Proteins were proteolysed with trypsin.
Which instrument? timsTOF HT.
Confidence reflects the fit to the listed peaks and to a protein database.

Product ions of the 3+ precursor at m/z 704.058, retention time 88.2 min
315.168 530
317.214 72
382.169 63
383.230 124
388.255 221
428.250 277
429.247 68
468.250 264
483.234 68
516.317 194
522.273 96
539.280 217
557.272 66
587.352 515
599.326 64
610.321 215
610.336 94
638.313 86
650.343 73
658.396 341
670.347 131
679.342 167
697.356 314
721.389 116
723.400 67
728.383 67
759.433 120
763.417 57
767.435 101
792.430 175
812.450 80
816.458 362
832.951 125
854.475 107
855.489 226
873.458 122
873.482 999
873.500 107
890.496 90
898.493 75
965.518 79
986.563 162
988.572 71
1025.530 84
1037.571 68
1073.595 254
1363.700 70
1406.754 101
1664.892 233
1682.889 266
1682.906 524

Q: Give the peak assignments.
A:
317.21	y3 +LGK
388.26	y4 +A
516.32	y5 +Q
587.35	y6 +A
658.40	y7 +A
759.43	y8 +T
816.46	y9 +G
873.48	y10 +G
986.56	y11 +L
1073.60	y12 +S
1682.91	y18
898.49	y19++ +L
315.17	b3 +SNL
428.25	b4 +L
767.44	b7 +PLE
1037.57	b10 +QAA
599.33	y14-H2O++
728.38	y16-NH3++
1664.89	y18-H2O
832.95	y18-H2O++
539.28	int PLEQA
610.32	int PLEQAA

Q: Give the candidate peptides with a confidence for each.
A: SNLLPLEQAASLGGTAAQALGK (prob. 99%)

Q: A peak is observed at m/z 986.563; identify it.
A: What appears at m/z 986.563 is y11, namely the last 11 residues (LGGTAAQALGK), charge 1+.

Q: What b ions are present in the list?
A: b3, b4, b7 and b10.